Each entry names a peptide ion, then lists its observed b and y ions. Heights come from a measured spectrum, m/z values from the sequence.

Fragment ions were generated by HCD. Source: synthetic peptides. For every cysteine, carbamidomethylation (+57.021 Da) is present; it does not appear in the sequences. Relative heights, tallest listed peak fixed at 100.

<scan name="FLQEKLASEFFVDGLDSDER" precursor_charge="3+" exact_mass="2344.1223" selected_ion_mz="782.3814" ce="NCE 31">
<masses>175.119 261.160 304.162 389.218 419.188 506.221 518.261 523.779 597.314 621.247 646.356 670.848 734.332 759.440 791.353 806.406 830.477 906.380 917.509 1005.448 1046.552 1152.517 1193.620 1299.585 1340.688</masses>
<heights>8 10 38 5 3 24 4 7 5 41 4 1 13 6 68 1 9 100 3 38 20 12 18 2 6</heights>
<ann>"y1" "b2" "y2" "b3" "y3" "y4" "b4" "b9 2+" "b10 2+" "y5" "b5" "b11 2+" "y6" "b6" "y7" "b14 2+" "b7" "y8" "b8" "y9" "b9" "y10" "b10" "y11" "b11"</ann>
</scan>

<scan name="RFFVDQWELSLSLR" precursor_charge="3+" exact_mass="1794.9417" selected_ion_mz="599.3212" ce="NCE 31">
<masses>175.119 288.203 304.177 333.174 375.235 397.203 451.245 488.319 490.243 550.314 554.764 575.351 665.341 688.435 793.399 817.478 979.478 1003.557 1108.521</masses>
<heights>13 5 1 2 23 2 11 32 7 26 2 94 59 100 93 57 33 15 28</heights>
<ann>"y1" "y2" "b2" "b5 2+" "y3" "b6 2+" "b3" "y4" "b7 2+" "b4" "b8 2+" "y5" "b5" "y6" "b6" "y7" "b7" "y8" "b8"</ann>
</scan>

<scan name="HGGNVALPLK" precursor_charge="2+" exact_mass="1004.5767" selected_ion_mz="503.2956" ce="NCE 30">
<masses>147.113 195.088 252.109 260.197 268.632 325.174 357.250 366.152 373.701 465.220 470.334 536.258 649.342 811.504 859.478 868.525</masses>
<heights>43 22 3 10 6 8 95 2 8 11 4 28 100 10 14 28</heights>
<ann>"y1" "b2" "b3" "y2" "b6 2+" "b7 2+" "y3" "b4" "b8 2+" "b5" "y4" "b6" "b7" "y8" "b9" "y9"</ann>
</scan>

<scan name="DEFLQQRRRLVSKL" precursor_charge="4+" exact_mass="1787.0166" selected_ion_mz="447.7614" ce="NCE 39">
<masses>132.102 245.077 260.197 343.233 347.229 385.919 392.145 410.555 428.605 436.295 466.300 515.323 552.981 558.337 642.405</masses>
<heights>93 67 11 5 6 11 6 5 21 3 44 100 27 16 25</heights>
<ann>"y1" "b2" "y2" "y8 3+" "y3" "y9 3+" "b3" "b9 3+" "y10 3+" "y7 2+" "y11 3+" "y12 3+" "b13 3+" "y13 3+" "y10 2+"</ann>
</scan>

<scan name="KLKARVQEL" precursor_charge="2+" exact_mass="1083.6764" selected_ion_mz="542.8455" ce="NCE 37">
<masses>132.102 242.186 412.777 422.256 715.410 843.505 956.589</masses>
<heights>6 5 4 9 38 100 69</heights>
<ann>"y1" "b2" "b7 2+" "y7 2+" "y6" "y7" "y8"</ann>
</scan>

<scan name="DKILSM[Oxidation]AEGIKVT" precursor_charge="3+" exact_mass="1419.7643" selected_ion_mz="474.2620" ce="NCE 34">
<masses>120.066 219.134 230.660 244.129 259.171 279.168 347.229 352.686 357.213 359.211 432.728 452.726 460.313 470.297 476.244 481.237 517.334 532.786 537.779 557.329 646.377 651.360 704.365 717.414 775.402 951.482 961.466 1074.550</masses>
<heights>100 22 2 49 2 3 74 13 56 3 3 2 10 52 22 4 66 1 2 31 21 4 21 24 16 9 4 5</heights>
<ann>"y1" "y2" "y4 2+" "b2" "y5 2+" "b5 2+" "y3" "b6 2+" "b3" "y7 2+" "y8 2+" "b8 2+" "y4" "b4" "y9 2+" "b9 2+" "y5" "y10 2+" "b10 2+" "b5" "y6" "b12 2+" "b6" "y7" "b7" "y9" "b9" "b10"</ann>
</scan>

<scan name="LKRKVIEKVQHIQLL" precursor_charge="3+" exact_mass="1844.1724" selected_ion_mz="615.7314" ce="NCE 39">
<masses>132.102 245.186 313.229 369.771 398.287 498.340 526.382 547.874 611.903 625.451 680.433 736.975 738.535 867.577 995.672 1094.741 1222.799</masses>
<heights>34 14 11 11 7 10 13 5 8 15 100 30 7 20 7 7 8</heights>
<ann>"y1" "y2" "b5 2+" "b6 2+" "b3" "b8 2+" "b4" "b9 2+" "b10 2+" "b5" "b11 2+" "b12 2+" "b6" "b7" "b8" "b9" "b10"</ann>
</scan>

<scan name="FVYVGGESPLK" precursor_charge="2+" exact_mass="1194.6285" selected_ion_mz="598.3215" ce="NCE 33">
<masses>147.113 247.144 260.197 357.250 393.721 410.207 444.282 475.253 573.324 630.346 687.367 786.436 839.393 949.499 1048.567</masses>
<heights>7 77 4 53 1 25 29 1 3 12 100 42 1 67 4</heights>
<ann>"y1" "b2" "y2" "y3" "y8 2+" "b3" "y4" "y9 2+" "y5" "y6" "y7" "y8" "b8" "y9" "y10"</ann>
</scan>

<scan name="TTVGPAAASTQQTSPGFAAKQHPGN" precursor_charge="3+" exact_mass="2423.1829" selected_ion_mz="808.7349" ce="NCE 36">
<masses>133.061 190.082 203.103 287.135 359.193 411.714 424.194 513.759 552.253 562.286 605.802 656.326 680.347 720.355 751.385 784.384 822.422 834.908 878.424 913.943 949.461 969.490 984.980 985.495 1026.512 1033.506 1062.017 1123.564 1210.596 1311.644 1439.703 1567.761 1755.841 1897.915</masses>
<heights>4 8 63 100 9 5 30 2 11 27 3 4 16 6 22 3 24 4 6 6 5 6 3 5 20 3 4 64 21 18 5 3 2 2</heights>
<ann>"y1" "y2" "b2" "y3" "b4" "y8 2+" "y4" "y10 2+" "y5" "y11 2+" "y12 2+" "y13 2+" "y6" "y14 2+" "y7" "y15 2+" "y8" "y16 2+" "y17 2+" "y18 2+" "y19 2+" "y9" "y20 2+" "b11" "y10" "y21 2+" "y22 2+" "y11" "y12" "y13" "y14" "y15" "y17" "y19"</ann>
</scan>

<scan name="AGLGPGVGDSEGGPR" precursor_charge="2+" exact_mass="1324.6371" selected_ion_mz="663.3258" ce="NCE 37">
<masses>129.066 175.119 242.150 272.172 299.171 329.193 386.215 514.244 515.257 542.755 552.314 602.289 717.316 774.338 873.406 930.428 1027.480 1084.502</masses>
<heights>2 5 5 2 4 2 18 33 4 5 1 39 12 100 20 37 34 20</heights>
<ann>"b2" "y1" "b3" "y2" "b4" "y3" "y4" "y11 2+" "y5" "y12 2+" "b7" "y6" "y7" "y8" "y9" "y10" "y11" "y12"</ann>
</scan>

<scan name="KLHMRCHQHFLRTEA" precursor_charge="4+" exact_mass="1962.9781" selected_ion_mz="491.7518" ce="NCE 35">
<masses>127.087 242.186 320.145 321.830 368.703 380.197 410.203 437.233 459.226 476.246 482.242 501.262 529.254 546.271 574.940 582.637 589.330 612.635 614.801 727.857 736.399 793.377 861.907 873.451 873.458</masses>
<heights>2 3 1 2 4 5 4 23 4 14 22 5 11 12 100 2 51 93 9 4 55 17 2 18 18</heights>
<ann>"b3 3+" "b2" "y3" "b7 3+" "y6 2+" "y9 3+" "b9 3+" "y7 2+" "b10 3+" "y4" "b7 2+" "y8 2+" "y12 3+" "b8 2+" "y13 3+" "b13 3+" "y5" "y14 3+" "b9 2+" "y11 2+" "y6" "y12 2+" "y13 2+" "b13 2+" "y7"</ann>
</scan>

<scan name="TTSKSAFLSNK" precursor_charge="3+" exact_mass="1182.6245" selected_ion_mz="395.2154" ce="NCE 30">
<masses>147.113 203.103 253.134 261.156 304.674 348.188 447.756 461.272 491.272 505.262 519.267 541.796 576.299 608.340 679.377 723.367 766.409 894.504</masses>
<heights>34 22 5 33 6 100 15 59 26 5 9 26 11 27 15 7 76 9</heights>
<ann>"y1" "b2" "b5 2+" "y2" "y5 2+" "y3" "y8 2+" "y4" "y9 2+" "b5" "b10 2+" "y10 2+" "b6" "y5" "y6" "b7" "y7" "y8"</ann>
</scan>

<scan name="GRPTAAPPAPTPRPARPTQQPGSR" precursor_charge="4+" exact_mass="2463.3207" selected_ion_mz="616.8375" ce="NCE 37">
<masses>175.119 277.656 326.182 416.225 483.267 532.302 544.284 554.305 597.821 605.331 637.682 641.022 661.361 672.342 683.708 684.381 735.066 764.077 819.447 870.443</masses>
<heights>29 10 21 26 27 12 9 100 15 10 32 13 13 9 19 11 10 14 25 18</heights>
<ann>"y1" "b6 2+" "b7 2+" "y4" "b5" "b16 3+" "y5" "b6" "y11 2+" "y17 3+" "y18 3+" "b19 3+" "y19 3+" "y6" "b20 3+" "b14 2+" "b22 3+" "b23 3+" "b9" "y8"</ann>
</scan>

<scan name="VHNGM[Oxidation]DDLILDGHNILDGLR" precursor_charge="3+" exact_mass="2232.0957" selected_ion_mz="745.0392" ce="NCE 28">
<masses>175.119 237.135 345.224 351.178 393.148 408.199 449.690 460.251 469.264 497.775 506.232 555.289 573.336 611.831 668.373 686.420 717.328 724.915 774.349 782.428 785.288 800.462 830.891 839.942 887.433 898.372 913.459 937.521 941.970 944.947 973.457 994.543 998.991 1011.456 1067.521 1109.570 1222.654 1239.567 1296.589 1335.738</masses>
<heights>9 100 37 17 2 2 3 7 12 20 3 8 13 11 4 10 6 9 7 8 6 21 5 5 3 15 6 6 22 10 3 12 78 12 2 17 15 6 3 3</heights>
<ann>"y1" "b2" "y3" "b3" "b7 2+" "b4" "b8 2+" "y4" "y8 2+" "y9 2+" "b9 2+" "y10 2+" "y5" "y11 2+" "y12 2+" "y6" "b13 2+" "y13 2+" "b14 2+" "y14 2+" "b7" "y7" "b15 2+" "y15 2+" "b16 2+" "b8" "y16 2+" "y8" "y17 2+" "b17 2+" "b18 2+" "y9" "y18 2+" "b9" "y19 2+" "y10" "y11" "b11" "b12" "y12"</ann>
</scan>